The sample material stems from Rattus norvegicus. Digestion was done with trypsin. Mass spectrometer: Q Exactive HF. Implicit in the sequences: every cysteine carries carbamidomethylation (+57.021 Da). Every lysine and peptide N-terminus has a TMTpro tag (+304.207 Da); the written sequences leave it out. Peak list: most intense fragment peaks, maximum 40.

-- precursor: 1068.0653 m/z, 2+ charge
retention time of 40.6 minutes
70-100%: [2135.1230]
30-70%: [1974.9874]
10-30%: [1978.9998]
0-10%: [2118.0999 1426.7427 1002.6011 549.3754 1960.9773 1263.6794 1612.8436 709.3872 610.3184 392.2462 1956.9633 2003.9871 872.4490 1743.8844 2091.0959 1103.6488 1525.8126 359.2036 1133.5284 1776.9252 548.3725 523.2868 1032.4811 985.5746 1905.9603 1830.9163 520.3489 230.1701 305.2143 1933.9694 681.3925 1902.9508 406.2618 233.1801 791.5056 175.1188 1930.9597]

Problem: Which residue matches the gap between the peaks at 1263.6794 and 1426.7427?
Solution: Spacing 163.0633 -> tyrosine (Y), residue mass 163.0633.

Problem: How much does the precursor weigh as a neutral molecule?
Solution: Take the m/z, subtract 1.00728, multiply what remains by 2, and you get 2134.116 Da.

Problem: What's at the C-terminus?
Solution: It is arginine (R).

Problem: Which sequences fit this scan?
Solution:
#1 SMSVYCTPNKPSR | 0.99

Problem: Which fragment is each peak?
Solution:
175.12 → y1+
305.21 → tag ion
359.20 → y3+
392.25 → b1+
523.29 → b2+
610.32 → b3+
681.39 → a4+
709.39 → b4+
791.51 → y4+
872.45 → b5+
985.57 → y6-NH3+
1002.60 → y6+
1032.48 → b6+
1103.65 → y7+
1133.53 → b7+
1263.68 → y8+
1426.74 → y9+
1525.81 → y10+
1612.84 → y11+
1743.88 → y12+
1776.93 → b10+
2135.12 → p+